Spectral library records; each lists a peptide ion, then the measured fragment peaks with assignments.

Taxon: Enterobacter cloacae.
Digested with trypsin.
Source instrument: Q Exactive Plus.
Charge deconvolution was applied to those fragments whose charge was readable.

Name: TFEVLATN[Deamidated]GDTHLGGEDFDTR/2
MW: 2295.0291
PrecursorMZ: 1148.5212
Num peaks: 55
175.120 5 y1
201.124 3
221.129 22 a2
246.687 3
249.124 24 b2
276.168 88 y2
277.120 9 int FE
286.176 3 int LAT
376.190 8 int FEV
378.167 74 b3
438.268 3
443.574 3
459.225 9 b4-H2O
477.237 37 b4
534.293 3
538.264 20 y4
557.540 3
562.296 5
572.312 6 b5-H2O
586.290 3
590.327 10 b5
643.341 5 b6-H2O
653.292 6 y5
710.307 6 y13^2
726.379 4
767.832 7 y14^2
839.350 6 y7
853.880 8 y16^2
861.033 3
879.378 3
896.377 46 y8
959.949 7 y18^2
1009.457 18 y9
1016.012 10
1112.923 4
1139.514 9 prec-H2O^2
1146.528 16 y10
1158.649 4
1247.568 36 y11
1259.474 6
1400.669 10 b13
1419.620 38 y13
1420.606 23
1421.638 5
1517.629 8 y14-NH3
1534.646 87 y14
1618.682 5 y15-NH3
1635.692 100 y15
1638.705 4
1689.723 6 y16-NH3
1706.722 33 y16
1819.808 34 y17
1819.822 18
2020.863 20 b19
2278.055 11
Match confidence: 0.95